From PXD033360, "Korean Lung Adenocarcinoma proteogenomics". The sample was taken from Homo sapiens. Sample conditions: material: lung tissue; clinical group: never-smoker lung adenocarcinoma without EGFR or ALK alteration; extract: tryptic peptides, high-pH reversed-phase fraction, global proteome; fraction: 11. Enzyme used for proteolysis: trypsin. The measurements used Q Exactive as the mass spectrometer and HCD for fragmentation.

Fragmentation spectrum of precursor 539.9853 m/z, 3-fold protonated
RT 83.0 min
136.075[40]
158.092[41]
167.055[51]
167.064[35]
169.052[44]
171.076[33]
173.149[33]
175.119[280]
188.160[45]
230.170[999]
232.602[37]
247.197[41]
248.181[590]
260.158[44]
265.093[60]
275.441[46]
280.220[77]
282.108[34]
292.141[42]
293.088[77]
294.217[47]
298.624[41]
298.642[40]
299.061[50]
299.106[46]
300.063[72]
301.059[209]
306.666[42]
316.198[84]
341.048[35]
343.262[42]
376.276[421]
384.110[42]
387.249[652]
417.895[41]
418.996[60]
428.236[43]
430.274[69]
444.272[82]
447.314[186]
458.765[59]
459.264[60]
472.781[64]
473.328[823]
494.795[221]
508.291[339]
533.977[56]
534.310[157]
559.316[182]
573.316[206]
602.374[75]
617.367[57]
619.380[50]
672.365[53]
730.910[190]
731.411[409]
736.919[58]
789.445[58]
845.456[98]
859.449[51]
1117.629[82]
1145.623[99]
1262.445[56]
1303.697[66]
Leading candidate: (tmt)-K(tmt)ADNEEPK(tmt) (confidence 0.99)
Chemical formula: C62[13C]12H123N14[15N]3O22
Precursor error: -0.1 ppm
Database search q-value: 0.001
Observed mass: 1616.934 Da
Labelled peaks: 230.170 = tag ion, 294.217 = b1++, 376.276 = y1+, 387.249 = b3++, 444.272 = b4++, 473.328 = y2+, 533.977 = precursor-H2O+++, 534.310 = precursor-NH3+++, 573.316 = b6++, 602.374 = y3+, 731.411 = y4+, 845.456 = y5+, 1117.629 = a6+, 1145.623 = b6+